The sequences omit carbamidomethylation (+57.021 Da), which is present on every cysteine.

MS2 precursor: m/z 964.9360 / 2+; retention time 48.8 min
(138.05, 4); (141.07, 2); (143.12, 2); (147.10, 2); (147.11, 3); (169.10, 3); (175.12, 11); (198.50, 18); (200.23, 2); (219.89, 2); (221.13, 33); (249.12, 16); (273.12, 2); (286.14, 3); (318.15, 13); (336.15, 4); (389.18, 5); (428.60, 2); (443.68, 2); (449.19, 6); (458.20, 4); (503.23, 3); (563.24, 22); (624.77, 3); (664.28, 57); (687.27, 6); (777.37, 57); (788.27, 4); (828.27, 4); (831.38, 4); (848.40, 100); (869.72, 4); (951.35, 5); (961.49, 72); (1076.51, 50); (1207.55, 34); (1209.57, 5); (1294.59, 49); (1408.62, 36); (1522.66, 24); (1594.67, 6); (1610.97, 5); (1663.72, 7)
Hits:
* TFSANNSMDIALTNCNR (99%)
Modified residues: only the fixed ones; Calculated monoisotopic mass: 1927.8516 Da; Precursor error: +3.0 ppm; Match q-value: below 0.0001; Residues the ladder does not order: T1-F2, C15-N16
Peak labels: y1 175.12, a2 221.13, b2 249.12, internal-SAN 273.12, b3-H2O 318.15, b3 336.15, b4-H2O 389.18, y3 449.19, b5-H2O 503.23, y4 563.24, y5 664.28, y6 777.37, y7-NH3 831.38, y7 848.40, b9-NH3 951.35, y8 961.49, y9 1076.51, y10 1207.55, y11 1294.59, y12 1408.62, y13 1522.66, y15-NH3 1663.72

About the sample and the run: Sample: Schistosoma mansoni. Recorded for this sample: material: esophageal fragment; time: adult, 45 days after mouse infection. The sample was digested using trypsin.